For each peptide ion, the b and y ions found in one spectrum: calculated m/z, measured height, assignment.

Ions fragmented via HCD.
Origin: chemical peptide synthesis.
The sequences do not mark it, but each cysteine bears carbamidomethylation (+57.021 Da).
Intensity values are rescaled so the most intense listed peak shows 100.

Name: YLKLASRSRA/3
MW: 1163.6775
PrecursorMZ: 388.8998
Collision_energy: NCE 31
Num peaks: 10
277.155 2 b2
288.664 2 y5++
324.183 5 y6++
333.188 3 y3
380.725 31 y7++
444.772 100 y8++
501.314 60 y9++
576.321 3 y5
647.358 3 y6
760.442 2 y7

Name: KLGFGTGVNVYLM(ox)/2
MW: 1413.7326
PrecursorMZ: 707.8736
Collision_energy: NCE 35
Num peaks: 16
166.053 100 y1
242.186 1 b2
279.137 64 y2
437.743 3 b9++
442.201 9 y3
446.276 2 b4
487.277 4 b10++
503.298 2 b5
541.269 1 y4
604.345 4 b6
661.367 4 b7
760.435 11 b8
874.478 26 b9
973.547 28 b10
1136.610 13 b11
1249.694 3 b12

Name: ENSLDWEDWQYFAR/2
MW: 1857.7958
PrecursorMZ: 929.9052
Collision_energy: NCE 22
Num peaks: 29
175.119 16 y1
244.093 16 b2
246.156 32 y2
331.125 23 b3
393.224 49 y3
444.209 12 b4
556.288 60 y4
559.236 28 b5
650.791 5 y9++
684.346 39 y5
708.304 3 y10++
745.315 19 b6
764.846 6 y11++
808.362 16 y12++
865.384 4 y13++
870.426 39 y6
874.358 14 b7
985.453 85 y7
989.385 13 b8
1114.495 100 y8
1175.464 8 b9
1300.575 85 y9
1303.523 12 b10
1415.601 97 y10
1466.586 9 b11
1528.686 16 y11
1613.654 5 b12
1615.718 19 y12
1684.691 3 b13

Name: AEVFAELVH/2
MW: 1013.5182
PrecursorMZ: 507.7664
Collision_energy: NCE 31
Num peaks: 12
156.077 67 y1
201.087 100 b2
255.145 22 y2
300.155 18 b3
358.192 5 y6++
368.229 10 y3
407.727 3 y7++
447.224 8 b4
497.272 11 y4
568.309 40 y5
715.377 45 y6
814.446 24 y7

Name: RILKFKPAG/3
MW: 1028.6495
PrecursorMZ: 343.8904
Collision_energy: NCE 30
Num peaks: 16
147.076 4 y2
244.129 100 y3
260.150 2 y5++
270.192 58 b2
324.197 2 y6++
329.724 5 b5++
372.224 21 y4
383.277 47 b3
393.771 19 b6++
442.297 5 b7++
477.816 2 b8++
511.371 17 b4
519.293 13 y5
647.388 5 y6
658.440 7 b5
786.535 4 b6